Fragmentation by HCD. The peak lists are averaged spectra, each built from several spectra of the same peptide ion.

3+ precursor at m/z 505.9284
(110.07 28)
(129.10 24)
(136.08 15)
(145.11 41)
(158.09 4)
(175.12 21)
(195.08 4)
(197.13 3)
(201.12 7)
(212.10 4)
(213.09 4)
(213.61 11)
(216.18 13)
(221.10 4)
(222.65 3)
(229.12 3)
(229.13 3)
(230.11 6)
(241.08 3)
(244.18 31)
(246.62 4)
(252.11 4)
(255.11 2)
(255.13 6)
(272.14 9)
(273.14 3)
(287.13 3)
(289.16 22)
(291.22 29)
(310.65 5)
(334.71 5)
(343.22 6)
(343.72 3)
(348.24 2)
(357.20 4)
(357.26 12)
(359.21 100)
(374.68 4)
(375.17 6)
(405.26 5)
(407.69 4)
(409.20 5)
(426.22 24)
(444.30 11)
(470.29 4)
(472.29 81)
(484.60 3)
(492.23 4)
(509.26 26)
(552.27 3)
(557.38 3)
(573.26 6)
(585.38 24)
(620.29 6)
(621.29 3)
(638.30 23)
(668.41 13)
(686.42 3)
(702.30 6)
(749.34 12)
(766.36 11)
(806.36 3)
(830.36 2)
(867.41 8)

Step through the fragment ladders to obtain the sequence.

The neutral mass calculated from the precursor m/z 505.9284 and charge 3+ is 1514.763 Da.

y ions in order from the C-terminus, measured from water plus a proton (19.018):
y1 175.12: +156.10 = R
y2 289.16: +114.04 = N
y3 426.22: +137.06 = H
y4 573.26: +147.04 = M(+15.99)
y5 702.30: +129.04 = E
y6 830.36: +128.06 = Q
What is left from the last y ion to MH+: 685.41 = a gap of unknown composition

The b ladder begins at 1.007 (a proton) and is read from the N-terminus:
b1 244.18: +243.17 = V with the terminal +144.10
b2 359.21: +115.03 = D
b3 472.29: +113.08 = L/I
b4 585.38: +113.09 = L/I
b5 686.42: +101.04 = T

The spectrum matches (+144.10)-VDILTQEM(+15.99)HNR, whose calculated mass is 1514.763 Da. Caveat: nothing in these steps tells L from I.

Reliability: high, 99%
Fragment ions: imm. H 110.07, intact tag 145.11, y1-NH3 158.09, y1 175.12, DI-CO internal 201.12, TQ-H2O internal 212.10, y3²⁺ 213.61, a1 216.18, DI internal 229.12, TQ internal 230.11, b1 244.18, HN internal 252.11, y4-CH4SO²⁺ 255.13, y2-NH3 272.14, y2-NH3+i 273.14, y4²⁺ 287.13, y2 289.16, b2 359.21, y3-NH3 409.20, y3 426.22, a3 444.30, b3 472.29, precursor-CH4SO³⁺ 484.60, y4-CH4SO 509.26, a4 557.38, y4 573.26, b4 585.38, y5-CH4SO 638.30, b5-H2O 668.41, b5 686.42, y5 702.30, y6-CH4SO 766.36, y6 830.36, y7-CH4SO 867.41